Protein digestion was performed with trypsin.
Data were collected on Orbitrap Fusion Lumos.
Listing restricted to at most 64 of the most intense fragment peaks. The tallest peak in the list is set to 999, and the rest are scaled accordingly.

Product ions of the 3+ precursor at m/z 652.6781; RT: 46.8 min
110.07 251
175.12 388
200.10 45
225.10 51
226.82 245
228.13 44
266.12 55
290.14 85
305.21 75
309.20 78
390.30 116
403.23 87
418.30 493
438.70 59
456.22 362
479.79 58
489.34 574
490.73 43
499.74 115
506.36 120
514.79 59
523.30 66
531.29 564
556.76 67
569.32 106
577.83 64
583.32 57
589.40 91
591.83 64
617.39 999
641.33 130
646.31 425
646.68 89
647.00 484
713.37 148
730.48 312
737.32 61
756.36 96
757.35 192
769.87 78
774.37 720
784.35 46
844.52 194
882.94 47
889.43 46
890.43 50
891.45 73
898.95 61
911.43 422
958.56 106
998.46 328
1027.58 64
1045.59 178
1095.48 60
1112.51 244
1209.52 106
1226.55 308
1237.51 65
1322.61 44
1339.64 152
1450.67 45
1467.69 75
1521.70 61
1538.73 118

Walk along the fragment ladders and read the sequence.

Given a precursor m/z of 652.6781 and a charge of 3+, the neutral mass equals 1955.012 Da.

y ladder (C-terminus first), start = water + proton (19.018):
y1 175.12: +156.10 = R
y2 290.14: +115.02 = D
y3 403.23: +113.09 = L/I
y4 531.29: +128.06 = Q
y5 646.31: +115.02 = D
y6 774.37: +128.06 = Q
y7 911.43: +137.06 = H
y8 998.46: +87.03 = S
y9 1112.51: +114.05 = N
y10 1226.55: +114.04 = N
y11 1339.64: +113.09 = L/I
y12 1467.69: +128.05 = Q
y13 1538.73: +71.04 = A
Delta mass, final y ion to intact peptide (MH+): 417.29 = L/I with the terminal +304.21

b ladder (N-terminus first), start = proton (1.007):
b1 418.30: +417.29 = L/I with the terminal +304.21
b2 489.34: +71.04 = A
b3 617.39: +128.05 = Q
b4 730.48: +113.09 = L/I
b5 844.52: +114.04 = N
b6 958.56: +114.04 = N
b7 1045.59: +87.03 = S

Matched peptide: (tmtpro)-IAQLNNSHQDQLDR. Calculated mass: 1955.015 Da. The mass differences alone cannot distinguish L from I.

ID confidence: near certain
Fragment ions: 617.39 b3 | 774.37 y6 | 489.34 b2 | 531.29 y4 | 418.30 b1 | 647.00 precursor-NH3³⁺ | 646.31 y5 | 911.43 y7 | 175.12 y1 | 456.22 y7²⁺ | 998.46 y8 | 730.48 b4 | 1226.55 y10 | 110.07 imm. H | 1112.51 y9 | 844.52 b5 | 757.35 y6-NH3 | 1045.59 b7 | 1339.64 y11 | 713.37 b10²⁺ | 1538.73 y13 | 390.30 a1 | 499.74 y8²⁺ | 958.56 b6 | 1209.52 y10-NH3 | 756.36 y6-H2O | 589.40 a3 | 646.68 precursor-H2O³⁺ | 403.23 y3 | 290.14 y2 | 769.87 y13²⁺ | 1467.69 y12 | 305.21 cleaved tag | 556.76 y9²⁺ | 1027.58 b7-H2O | 591.83 b8²⁺ | 1521.70 y13-NH3 | 1095.48 y9-NH3 | 583.32 b8-NH3²⁺ | 266.12 int. HQ | 225.10 int. SH | 882.94 b13-NH3²⁺ | 200.10 int. AQ | 1450.67 y12-NH3 | 1322.61 y11-NH3 | 228.13 int. LN | 490.73 y8-H2O²⁺